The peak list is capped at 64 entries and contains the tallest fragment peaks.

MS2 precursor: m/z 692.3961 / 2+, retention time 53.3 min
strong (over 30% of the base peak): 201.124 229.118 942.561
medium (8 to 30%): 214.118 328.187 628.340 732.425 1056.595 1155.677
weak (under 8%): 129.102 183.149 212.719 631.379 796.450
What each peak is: 129.102: y1-H2O, 201.124: a2, 214.118: int. VN, 229.118: b2, 328.187: b3, 631.379: y6, 732.425: y7, 942.561: y9, 1056.595: y10, 1155.677: y11
Suggested sequence: VEVNPLTGIDKAK
Match confidence: 0.90
Chemical formula: C61H106N16O20; Monoisotopic mass: 1382.7769 Da; Mass error: +0.5 ppm; Explained intensity: 92%; Bond coverage: 5 of 12; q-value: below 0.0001; Protein match: Succinate--CoA ligase [ADP-forming] subunit beta (sucC, A0AAD3X1V0); Residues: 139-151

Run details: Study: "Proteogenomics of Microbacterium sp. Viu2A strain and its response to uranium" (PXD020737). The sample material stems from Microbacterium sp. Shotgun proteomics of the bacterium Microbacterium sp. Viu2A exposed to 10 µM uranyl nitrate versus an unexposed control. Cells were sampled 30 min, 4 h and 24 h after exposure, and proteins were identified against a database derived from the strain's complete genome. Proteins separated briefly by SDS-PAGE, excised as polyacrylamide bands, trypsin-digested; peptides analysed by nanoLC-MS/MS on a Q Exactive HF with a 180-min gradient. Sample conditions: strain: Viu2A. The protein sample was treated with trypsin for digestion. Instrument of acquisition: Q Exactive HF.